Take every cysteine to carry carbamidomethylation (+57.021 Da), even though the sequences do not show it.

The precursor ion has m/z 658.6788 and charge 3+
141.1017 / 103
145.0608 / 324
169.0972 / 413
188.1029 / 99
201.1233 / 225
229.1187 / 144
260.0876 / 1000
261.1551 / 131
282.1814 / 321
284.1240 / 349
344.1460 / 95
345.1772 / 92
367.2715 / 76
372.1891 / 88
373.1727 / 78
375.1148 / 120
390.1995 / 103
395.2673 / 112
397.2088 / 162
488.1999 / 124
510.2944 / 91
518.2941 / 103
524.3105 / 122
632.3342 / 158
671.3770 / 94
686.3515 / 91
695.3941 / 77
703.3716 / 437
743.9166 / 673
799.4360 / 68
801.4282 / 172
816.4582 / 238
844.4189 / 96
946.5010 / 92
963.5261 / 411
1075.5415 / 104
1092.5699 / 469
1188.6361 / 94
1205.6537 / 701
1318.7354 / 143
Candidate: SGDLDPAILEFIANKENK
Confidence: firm
Other candidates: -
Modified residues: none
Backbone bonds with an ion: 15 of 17
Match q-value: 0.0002
Source protein: Acetate kinase (ackA, B0M9X0)
Location: 243-260
Organism: Anaerostipes caccae
Measured neutral mass: 1973.015 Da
Stretches of unproven order: S1-G2, N17-K18
Explained peaks:
mz,ion
261.1551,y2
390.1995,y3
518.2941,y4
632.3342,y5
703.3716,y6
816.4582,y7
963.5261,y8
1092.5699,y9
1205.6537,y10
1318.7354,y11
695.3941,y12 2+
743.9166,y13 2+
801.4282,y14 2+
145.0608,b2
260.0876,b3
373.1727,b4
488.1999,b5
372.1891,y3-H2O
686.3515,y6-NH3
799.4360,y7-NH3
946.5010,y8-NH3
1075.5415,y9-NH3
1188.6361,y10-NH3
345.1772,a4
141.1017,int(PA-CO)
169.0972,int(PA)
201.1233,int(DL-CO)
229.1187,int(DL)
282.1814,int(PAI)
284.1240,int(DPA)
344.1460,int(DLD)
395.2673,int(PAIL)
397.2088,int(LDPA)
524.3105,int(PAILE)
671.3770,int(PAILEF)

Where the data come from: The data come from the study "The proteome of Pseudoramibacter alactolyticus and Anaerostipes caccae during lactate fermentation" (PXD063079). Organisms in this study: Anaerostipes caccae and Pseudoramibacter alactolyticus. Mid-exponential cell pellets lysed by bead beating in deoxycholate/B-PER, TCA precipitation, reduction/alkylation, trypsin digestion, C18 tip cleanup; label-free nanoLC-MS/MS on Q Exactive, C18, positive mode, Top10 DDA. Conditions of this sample: material: cells; time: mid-exponential phase. Cleavage enzyme: trypsin. Instrument and fragmentation method: Q Exactive, HCD.